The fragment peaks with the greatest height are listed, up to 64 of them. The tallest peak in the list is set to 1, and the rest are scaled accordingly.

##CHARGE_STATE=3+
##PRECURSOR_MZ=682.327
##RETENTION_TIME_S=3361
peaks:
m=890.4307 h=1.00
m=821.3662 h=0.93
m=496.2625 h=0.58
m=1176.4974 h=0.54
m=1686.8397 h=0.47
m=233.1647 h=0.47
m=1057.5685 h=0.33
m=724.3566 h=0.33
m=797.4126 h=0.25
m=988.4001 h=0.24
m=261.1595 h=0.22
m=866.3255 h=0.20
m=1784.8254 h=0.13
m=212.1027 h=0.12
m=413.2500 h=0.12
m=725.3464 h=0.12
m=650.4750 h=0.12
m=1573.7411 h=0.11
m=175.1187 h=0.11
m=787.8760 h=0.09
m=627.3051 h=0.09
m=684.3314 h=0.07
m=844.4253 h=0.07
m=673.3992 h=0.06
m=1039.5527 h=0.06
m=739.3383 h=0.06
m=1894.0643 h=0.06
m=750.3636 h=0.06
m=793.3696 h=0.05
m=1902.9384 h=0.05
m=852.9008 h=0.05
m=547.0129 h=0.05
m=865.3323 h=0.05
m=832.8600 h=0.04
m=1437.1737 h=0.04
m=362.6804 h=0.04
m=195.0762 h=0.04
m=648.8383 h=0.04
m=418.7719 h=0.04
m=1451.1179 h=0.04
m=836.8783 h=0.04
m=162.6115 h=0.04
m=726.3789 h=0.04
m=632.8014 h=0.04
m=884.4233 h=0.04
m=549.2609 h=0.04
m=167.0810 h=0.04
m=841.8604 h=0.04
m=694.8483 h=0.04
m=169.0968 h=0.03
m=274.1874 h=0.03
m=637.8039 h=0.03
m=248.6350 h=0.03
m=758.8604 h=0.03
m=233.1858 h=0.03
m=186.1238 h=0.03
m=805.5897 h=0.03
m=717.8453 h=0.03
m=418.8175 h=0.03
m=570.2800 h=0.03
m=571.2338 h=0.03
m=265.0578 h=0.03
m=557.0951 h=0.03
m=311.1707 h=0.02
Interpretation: FILGKNPSEAPS[+79.9663]PMPSHR (high, 99%)
Chemical formula: C87H138N25O28PS
Matched intensity: 56%
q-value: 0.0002
Neutral mass: 2043.959 Da
Residues the ladder does not order: F1-I2, L3-N6, P7-A10, P11-S12, P15-H17
What each peak is:
169.0968: int. AP
175.1187: y1
186.1238: int. GK
212.1027: int. NP
233.1647: a2
248.6350: y4(2+)
261.1595: b2
265.0578: int. PS[+79.9663]
362.6804: y6(2+)
413.2500: b4-H2O
496.2625: y4
627.3051: y5
637.8039: y12-H3PO4(2+)
673.3992: b6
724.3566: y6
793.3696: y7-H3PO4
890.4307: y8-H3PO4
988.4001: y8
1039.5527: b10-H2O
1057.5685: b10
1573.7411: y15-H3PO4
1686.8397: y16-H3PO4
1784.8254: y16

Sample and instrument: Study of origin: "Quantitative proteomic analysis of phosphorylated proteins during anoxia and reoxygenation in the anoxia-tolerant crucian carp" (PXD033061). The sample analysed here came from Carassius carassius. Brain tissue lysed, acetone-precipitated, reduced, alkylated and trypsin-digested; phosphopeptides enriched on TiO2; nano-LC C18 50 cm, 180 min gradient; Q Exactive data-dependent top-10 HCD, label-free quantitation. The sample: material: brain; extract: phosphopeptides (TiO2 enrichment). Proteins were subjected to digestion with trypsin. Instrument of acquisition: Q Exactive.